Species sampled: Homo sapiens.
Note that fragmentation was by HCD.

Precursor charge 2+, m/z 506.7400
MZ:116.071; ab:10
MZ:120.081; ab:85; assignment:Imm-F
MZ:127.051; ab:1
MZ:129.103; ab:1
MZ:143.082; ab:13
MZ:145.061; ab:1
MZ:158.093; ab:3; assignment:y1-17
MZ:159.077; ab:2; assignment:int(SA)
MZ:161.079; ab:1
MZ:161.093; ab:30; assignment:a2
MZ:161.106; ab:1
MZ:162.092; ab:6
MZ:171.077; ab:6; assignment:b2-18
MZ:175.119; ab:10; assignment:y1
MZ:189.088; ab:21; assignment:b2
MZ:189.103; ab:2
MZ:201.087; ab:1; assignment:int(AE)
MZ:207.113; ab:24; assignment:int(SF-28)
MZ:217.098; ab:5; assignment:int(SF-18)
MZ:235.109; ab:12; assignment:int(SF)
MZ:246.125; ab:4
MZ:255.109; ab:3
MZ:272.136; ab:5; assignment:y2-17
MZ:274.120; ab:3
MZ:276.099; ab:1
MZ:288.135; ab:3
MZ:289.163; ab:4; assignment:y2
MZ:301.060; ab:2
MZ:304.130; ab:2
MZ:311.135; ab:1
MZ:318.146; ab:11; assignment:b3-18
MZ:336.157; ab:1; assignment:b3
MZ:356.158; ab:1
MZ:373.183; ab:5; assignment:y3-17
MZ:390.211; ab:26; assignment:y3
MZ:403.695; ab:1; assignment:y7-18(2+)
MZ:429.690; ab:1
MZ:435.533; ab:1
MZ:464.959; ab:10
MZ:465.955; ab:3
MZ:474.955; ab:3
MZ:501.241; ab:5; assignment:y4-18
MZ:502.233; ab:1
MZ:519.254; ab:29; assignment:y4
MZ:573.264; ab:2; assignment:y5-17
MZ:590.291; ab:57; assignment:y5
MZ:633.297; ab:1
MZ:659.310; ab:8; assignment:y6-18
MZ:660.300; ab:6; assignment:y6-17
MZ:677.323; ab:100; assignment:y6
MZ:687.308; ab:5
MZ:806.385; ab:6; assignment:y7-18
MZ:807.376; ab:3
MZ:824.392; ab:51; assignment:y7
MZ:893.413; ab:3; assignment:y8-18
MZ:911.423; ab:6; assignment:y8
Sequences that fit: {"TSFSAETNR": "99%"}
Chemical formula: C41H65N13O17
Mass error: +3.3 ppm
Matched intensity: 86%
Cleavages seen: 8 of 8
Protein match: Splicing factor C9orf78 (C9orf78, Q9NZ63)
Protein positions: 100-108
Precursor neutral mass: 1011.465 Da
Residues whose order the peaks leave open: none